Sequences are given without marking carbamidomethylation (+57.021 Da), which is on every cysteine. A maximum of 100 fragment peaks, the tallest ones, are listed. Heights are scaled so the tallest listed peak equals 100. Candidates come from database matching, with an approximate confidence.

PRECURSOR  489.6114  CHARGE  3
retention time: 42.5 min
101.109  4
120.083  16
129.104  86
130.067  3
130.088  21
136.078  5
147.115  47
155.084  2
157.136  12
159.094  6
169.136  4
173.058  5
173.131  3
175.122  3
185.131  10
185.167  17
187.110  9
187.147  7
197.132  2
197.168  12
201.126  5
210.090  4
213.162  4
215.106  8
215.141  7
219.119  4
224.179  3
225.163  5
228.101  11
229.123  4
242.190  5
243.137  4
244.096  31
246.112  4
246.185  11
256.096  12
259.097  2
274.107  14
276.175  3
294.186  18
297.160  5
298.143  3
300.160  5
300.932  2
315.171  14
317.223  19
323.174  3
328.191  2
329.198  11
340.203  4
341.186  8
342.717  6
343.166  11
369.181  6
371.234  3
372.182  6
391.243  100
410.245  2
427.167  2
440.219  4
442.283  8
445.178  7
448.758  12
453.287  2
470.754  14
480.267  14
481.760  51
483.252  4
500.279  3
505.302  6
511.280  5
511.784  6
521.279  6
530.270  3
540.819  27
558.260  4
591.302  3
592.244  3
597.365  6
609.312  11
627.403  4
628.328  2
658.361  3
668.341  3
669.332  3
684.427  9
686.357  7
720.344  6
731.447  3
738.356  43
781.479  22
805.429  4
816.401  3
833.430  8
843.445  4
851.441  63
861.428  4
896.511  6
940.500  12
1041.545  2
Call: DGTIAIDPGGKLPGR (confidence 99%)
Modifications: none | Precursor mass error: +16.0 ppm | Explained intensity: 27% | Bond coverage: 11 of 14 | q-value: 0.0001 | Measured neutral mass: 1465.812 Da
Peak labels: 101.11 [K immonium] | 173.06 [b2] | 175.12 [y1] | 246.11 [a3] | 256.10 [b3-H2O] | 274.11 [b3] | 300.16 [int AID] | 329.20 [y3] | 340.20 [int PGGK] | 342.72 [y7²⁺] | 369.18 [b4-H2O] | 391.24 [y8²⁺] | 440.22 [b5-H2O] | 442.28 [y4] | 448.76 [y9²⁺] | 453.29 [int PGGKL] | 505.30 [y10²⁺] | 540.82 [y11²⁺] | 597.37 [y12²⁺] | 627.40 [y6] | 668.34 [b7-H2O] | 684.43 [y7] | 781.48 [y8] | 896.51 [y9]
Further peaks fit a co-eluting peptide: KLEEWFK (2+), giving 147.12 [y1] | 242.19 [b2] | 294.19 [y2] | 371.23 [b3] | 480.27 [y3] | 500.28 [b4] | 609.31 [y4] | 686.36 [b5] | 738.36 [y5] | 833.43 [b6] | 851.44 [y6]

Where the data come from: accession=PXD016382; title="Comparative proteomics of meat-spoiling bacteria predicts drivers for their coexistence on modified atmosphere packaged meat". Sample conditions: material: bacterial cells; medium: meat simulation medium; time: exponential growth phase. Proteolysis: trypsin. Instrument: Q Exactive HF-X (fragmentation by HCD).